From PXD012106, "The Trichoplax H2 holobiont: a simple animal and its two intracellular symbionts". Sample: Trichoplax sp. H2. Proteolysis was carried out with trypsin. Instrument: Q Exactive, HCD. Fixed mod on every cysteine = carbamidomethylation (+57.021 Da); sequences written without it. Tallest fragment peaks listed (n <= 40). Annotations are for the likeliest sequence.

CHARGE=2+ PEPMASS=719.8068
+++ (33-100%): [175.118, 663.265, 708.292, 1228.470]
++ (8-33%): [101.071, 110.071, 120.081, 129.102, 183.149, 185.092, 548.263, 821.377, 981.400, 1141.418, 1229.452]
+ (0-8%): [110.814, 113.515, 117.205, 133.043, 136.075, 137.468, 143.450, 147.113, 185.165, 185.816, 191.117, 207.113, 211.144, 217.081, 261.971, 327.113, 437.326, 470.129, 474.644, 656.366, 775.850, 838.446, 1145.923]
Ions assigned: y1 (175.118) | y4 (548.263) | y5 (708.292) | y6 (821.377) | y7 (981.400) | y8 (1141.418) | y9 (1228.470) | y10²⁺ (663.265) | b2 (211.144) | a2 (183.149) | int PS (185.092) | Imm-C(cam) (133.043)
Candidate: LPSCCLCCNVR
Match probability: 99%
PTMs: only the fixed ones | Chemical formula: C55H95N19O18S4 | Calculated mass: 1437.5985 Da | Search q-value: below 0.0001 | From protein: Lysosomal-associated transmembrane protein 4B (TRIADDRAFT_57979, B3S2D1) | Order taken from the database: C8-V10